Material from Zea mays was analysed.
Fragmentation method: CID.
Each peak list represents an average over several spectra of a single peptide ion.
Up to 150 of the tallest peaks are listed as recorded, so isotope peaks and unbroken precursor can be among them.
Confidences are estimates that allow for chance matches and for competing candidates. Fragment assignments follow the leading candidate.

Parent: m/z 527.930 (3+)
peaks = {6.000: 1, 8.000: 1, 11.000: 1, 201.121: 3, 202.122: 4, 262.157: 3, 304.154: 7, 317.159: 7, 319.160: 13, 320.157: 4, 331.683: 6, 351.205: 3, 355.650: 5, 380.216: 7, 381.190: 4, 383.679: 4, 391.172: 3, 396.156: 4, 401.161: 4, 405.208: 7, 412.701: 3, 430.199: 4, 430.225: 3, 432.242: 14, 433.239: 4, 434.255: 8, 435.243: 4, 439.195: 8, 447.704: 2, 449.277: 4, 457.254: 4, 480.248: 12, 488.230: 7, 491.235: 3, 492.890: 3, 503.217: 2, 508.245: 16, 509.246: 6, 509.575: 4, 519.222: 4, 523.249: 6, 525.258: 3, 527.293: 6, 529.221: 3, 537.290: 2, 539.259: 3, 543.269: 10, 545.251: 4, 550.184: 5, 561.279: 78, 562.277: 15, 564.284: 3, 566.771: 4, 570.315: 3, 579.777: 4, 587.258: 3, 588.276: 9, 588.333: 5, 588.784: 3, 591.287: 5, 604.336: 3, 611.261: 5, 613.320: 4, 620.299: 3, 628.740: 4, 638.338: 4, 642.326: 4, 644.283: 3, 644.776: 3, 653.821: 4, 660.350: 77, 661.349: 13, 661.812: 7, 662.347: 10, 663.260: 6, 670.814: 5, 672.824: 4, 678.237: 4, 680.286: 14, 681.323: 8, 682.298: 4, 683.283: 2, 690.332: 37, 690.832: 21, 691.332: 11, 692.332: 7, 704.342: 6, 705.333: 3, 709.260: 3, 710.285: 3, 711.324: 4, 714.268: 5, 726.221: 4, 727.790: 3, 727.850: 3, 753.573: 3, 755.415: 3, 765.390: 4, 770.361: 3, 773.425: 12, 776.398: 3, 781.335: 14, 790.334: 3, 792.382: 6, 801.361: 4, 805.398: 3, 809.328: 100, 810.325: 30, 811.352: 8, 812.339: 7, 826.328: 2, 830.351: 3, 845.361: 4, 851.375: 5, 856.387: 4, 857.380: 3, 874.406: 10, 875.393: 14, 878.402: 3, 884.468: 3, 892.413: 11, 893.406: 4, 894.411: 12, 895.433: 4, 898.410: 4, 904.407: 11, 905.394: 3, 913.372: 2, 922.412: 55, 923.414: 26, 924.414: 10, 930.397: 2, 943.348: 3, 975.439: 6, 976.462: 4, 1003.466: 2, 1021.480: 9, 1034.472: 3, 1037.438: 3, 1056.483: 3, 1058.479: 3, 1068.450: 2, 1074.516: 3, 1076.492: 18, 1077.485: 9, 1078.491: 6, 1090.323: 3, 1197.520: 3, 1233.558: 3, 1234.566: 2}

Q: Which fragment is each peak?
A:
y3+	319.160
y4+	432.242
y5+	561.279
y6+	660.350
y7+	773.425
y10+	1074.516
y12++	670.814
b5+	508.245
b7+	680.286
b8+	809.328
b9+	922.412
b10+	1021.480
y5-H2O+	543.269
y6-H2O+	642.326
y7-H2O+	755.415
y8-H2O+	884.468
y10-H2O+	1056.483
y12-H2O++	661.812
b8-H2O++	396.156
b9-H2O+	904.407
b10-H2O+	1003.466
b11-H2O++	566.771
a5+	480.248
a8+	781.335
a9+	894.411
y4+ iso1	433.239
b5+ iso1	509.246
y5+ iso1	562.277
y6+ iso1	661.349
y6+ iso2	662.347
b8+ iso1	810.325
b9+ iso1	923.414
b9+ iso2	924.414

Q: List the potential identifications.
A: AGIHEGDELVEIDGK [99%]